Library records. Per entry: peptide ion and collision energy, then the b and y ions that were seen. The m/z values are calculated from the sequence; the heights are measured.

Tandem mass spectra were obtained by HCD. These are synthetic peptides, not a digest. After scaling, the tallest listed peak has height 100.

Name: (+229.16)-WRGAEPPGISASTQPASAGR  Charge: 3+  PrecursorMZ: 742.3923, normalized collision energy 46
558.299:100 [y6]
463.756:68 [b6^2]
175.119:61 [y1]
415.230:42 [b5^2]
829.452:38 [b5]
540.793:35 [b8^2]
461.247:27 [y5]
390.210:24 [y4]
512.282:22 [b7^2]
787.406:18 [y8]
640.851:17 [b10^2]
874.438:17 [y9]
1032.507:17 [y11]
303.178:15 [y3]
350.708:15 [b4^2]
232.140:13 [y2]
1080.579:13 [b8]
315.190:11 [b3^2]
572.351:11 [b2]
597.335:11 [b9^2]
700.409:11 [b4]
286.679:10 [b2^2]
686.358:8 [y7]
770.409:8 [b13^2]

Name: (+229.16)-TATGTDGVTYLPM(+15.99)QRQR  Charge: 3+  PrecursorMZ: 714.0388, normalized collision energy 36
776.399:100 [b6]
833.420:93 [b7]
661.372:90 [b5]
1033.536:50 [b9]
932.489:45 [b8]
175.119:42 [y1]
682.859:42 [y11^2]
331.218:27 [b1]
1196.600:25 [b10]
402.255:22 [b2]
503.303:17 [b3]
831.425:17 [y6]
303.178:13 [y2]
560.324:13 [b4]
1309.684:13 [b11]
294.172:8 [y4^2]
416.216:8 [y6^2]
983.499:8 [b16^2]
944.509:7 [y7]
459.279:5 [y3]
919.469:5 [b15^2]
230.143:3 [y3^2]
472.758:3 [y7^2]
604.814:3 [y9^2]
654.348:3 [y10^2]
734.373:3 [y5]
819.407:3 [y14^2]
554.290:2 [y8^2]

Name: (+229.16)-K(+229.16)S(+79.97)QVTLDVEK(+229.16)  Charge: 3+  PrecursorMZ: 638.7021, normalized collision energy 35
604.387:100 [y3]
376.276:92 [y1]
719.414:67 [y4]
933.545:62 [y6]
505.318:57 [y2]
832.498:50 [y5]
491.280:42 [b4^2]
377.717:39 [b2^2]
655.860:34 [b7^2]
294.218:30 [b1^2]
441.746:18 [b3^2]
1032.614:17 [y7]
598.346:11 [b6^2]
1160.672:11 [y8]
705.394:10 [b8^2]
587.428:9 [b1]
769.915:9 [b9^2]

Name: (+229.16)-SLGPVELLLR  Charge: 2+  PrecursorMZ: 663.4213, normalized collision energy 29
812.472:100 [b6]
175.119:82 [y1]
514.371:66 [y4]
896.556:54 [y8]
1151.724:54 [b9]
1009.640:52 [y9]
317.202:50 [b1]
925.556:49 [b7]
430.286:47 [b2]
1038.640:46 [b8]
487.308:32 [b3]
839.535:31 [y7]
683.429:18 [b5]

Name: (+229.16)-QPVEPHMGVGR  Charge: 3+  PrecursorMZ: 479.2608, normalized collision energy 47
358.229:100 [b1]
519.271:34 [y5]
388.230:26 [y4]
175.119:21 [y1]
683.393:18 [b4]
554.350:15 [b3]
455.282:10 [b2]
328.668:7 [y6^2]
656.330:7 [y6]
753.382:7 [y7]
232.140:4 [y2]
331.209:1 [y3]

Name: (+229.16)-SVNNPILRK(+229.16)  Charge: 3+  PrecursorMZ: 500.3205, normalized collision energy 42
644.357:100 [b4]
376.276:76 [y1]
530.314:57 [b3]
317.202:24 [b1]
416.271:23 [b2]
591.880:12 [y8^2]
428.303:11 [y5^2]
854.493:9 [b6]
855.598:9 [y5]
562.343:7 [b8^2]
542.345:5 [y7^2]
967.577:5 [b7]
485.324:4 [y6^2]
645.461:4 [y3]
323.234:3 [y3^2]

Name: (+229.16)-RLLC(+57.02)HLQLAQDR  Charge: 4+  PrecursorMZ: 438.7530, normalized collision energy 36
455.268:100 [b5^2]
489.242:44 [y4]
602.326:35 [y5]
175.119:34 [y1]
511.810:29 [b6^2]
575.839:21 [b7^2]
418.204:20 [y3]
386.739:18 [b4^2]
772.470:11 [b4]
384.229:9 [b7^3]
730.384:9 [y6]
909.529:8 [b5]
290.146:7 [y2]
303.848:3 [b5^3]
193.639:2 [b1^2]
306.723:2 [b3^2]
386.271:2 [b1]
612.439:2 [b3]
632.381:2 [b8^2]
341.543:1 [b6^3]
843.468:1 [y7]
1022.613:1 [b6]

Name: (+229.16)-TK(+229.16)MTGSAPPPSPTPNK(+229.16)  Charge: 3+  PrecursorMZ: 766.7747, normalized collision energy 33
568.331:100 [b7^2]
582.335:82 [y9^2]
533.808:67 [y8^2]
616.857:34 [b8^2]
587.371:27 [y3]
532.812:23 [b6^2]
1135.655:20 [b7]
785.472:14 [y5]
969.557:12 [y7]
1066.609:12 [y8]
294.189:11 [y3^2]
485.282:7 [y7^2]
1064.617:7 [b6]
393.240:6 [y5^2]
617.853:5 [y10^2]
376.276:4 [y1]
665.384:4 [b9^2]
757.426:4 [b11^2]
872.504:4 [y6]
489.296:3 [b5^2]
1163.662:3 [y9]
436.756:2 [y6^2]
460.786:2 [b4^2]
490.319:2 [y2]
688.419:2 [y4]
977.585:1 [b5]

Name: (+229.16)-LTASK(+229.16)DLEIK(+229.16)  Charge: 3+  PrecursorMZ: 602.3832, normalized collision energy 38
602.371:100 [b4]
537.832:11 [b6^2]
658.895:7 [b8^2]
376.276:7 [y1]
731.948:7 [y9^2]
731.486:6 [y4]
343.254:4 [b1]
489.360:4 [y2]
618.402:3 [y3]
681.424:3 [y8^2]
715.437:2 [b9^2]
846.513:2 [y5]
645.905:2 [y7^2]
594.374:2 [b7^2]
444.302:2 [b2]
515.339:1 [b3]
480.318:1 [b5^2]

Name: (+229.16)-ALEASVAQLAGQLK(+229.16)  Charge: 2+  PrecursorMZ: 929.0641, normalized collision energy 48
301.207:100 [b1]
543.334:81 [b3]
701.403:64 [b5]
414.291:52 [b2]
614.371:49 [b4]
376.276:37 [y1]
800.472:22 [b6]
489.360:21 [y2]
871.509:19 [b7]
674.440:15 [y4]
999.567:11 [b8]
745.477:10 [y5]
617.418:5 [y3]
858.561:5 [y6]
1057.657:2 [y8]
1243.757:1 [y10]

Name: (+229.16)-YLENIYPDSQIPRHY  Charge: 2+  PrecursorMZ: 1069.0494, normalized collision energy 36
900.469:100 [y7]
749.403:86 [b4]
393.234:84 [b1]
635.360:56 [b3]
862.487:51 [b5]
506.318:41 [b2]
572.294:40 [y4]
319.140:35 [y2]
1112.548:34 [y9]
1025.551:33 [b6]
1275.612:14 [y10]
1237.630:10 [b8]
909.983:9 [b13^2]
685.378:8 [y5]
813.437:5 [y6]
978.512:5 [b14^2]
1015.496:4 [y8]
1388.696:4 [y11]
1502.739:4 [y12]
475.241:3 [y3]
182.081:2 [y1]
1324.662:2 [b9]
1631.781:2 [y13]

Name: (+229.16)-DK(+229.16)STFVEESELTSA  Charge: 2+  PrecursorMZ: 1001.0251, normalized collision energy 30
805.919:100 [b10^2]
862.461:46 [b11^2]
697.882:27 [b8^2]
741.398:27 [b9^2]
912.985:21 [b12^2]
633.361:17 [b7^2]
345.197:6 [b1]
1136.672:5 [b6]
177.087:4 [y2]
956.501:4 [b13^2]
1037.603:4 [b5]
1265.714:4 [b7]
1610.831:4 [b10]
278.135:3 [y3]
1394.757:3 [b8]
890.535:2 [b4]
1481.789:2 [b9]
789.487:1 [b3]
1723.915:1 [b11]

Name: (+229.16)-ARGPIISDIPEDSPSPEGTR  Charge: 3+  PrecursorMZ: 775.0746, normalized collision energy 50
520.309:100 [b8^2]
1039.610:74 [b8]
830.400:67 [y8]
333.188:66 [y3]
175.119:63 [y1]
743.368:39 [y7]
559.283:36 [y5]
301.207:30 [b1]
362.737:29 [b5^2]
457.308:24 [b2]
306.195:21 [b4^2]
724.467:21 [b5]
229.158:17 [b2^2]
419.279:17 [b6^2]
462.795:17 [b7^2]
646.315:16 [y6]
800.378:14 [y15^2]
945.427:11 [y9]
1171.523:10 [y11]
257.669:9 [b3^2]
611.383:9 [b4]
924.583:9 [b7]
462.231:7 [y4]
514.330:7 [b3]
1074.470:7 [y10]
276.167:6 [y2]
280.145:4 [y5^2]
837.551:4 [b6]
576.851:3 [b9^2]
625.377:1 [b10^2]

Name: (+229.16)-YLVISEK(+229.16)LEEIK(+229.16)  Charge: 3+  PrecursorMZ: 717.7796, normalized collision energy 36
393.234:100 [b1]
605.386:100 [b3]
880.053:99 [y11^2]
773.976:95 [y9^2]
831.990:94 [b10^2]
506.318:90 [b2]
823.511:88 [y10^2]
376.276:77 [y1]
489.360:60 [y2]
767.468:58 [b9^2]
609.397:57 [y6^2]
646.405:55 [b7^2]
618.402:52 [y3]
747.445:48 [y4]
702.947:43 [b8^2]
888.532:40 [b11^2]
860.529:36 [y5]
673.918:21 [y7^2]
934.545:20 [b6]
805.502:19 [b5]
1433.862:16 [y8]
1217.787:10 [y6]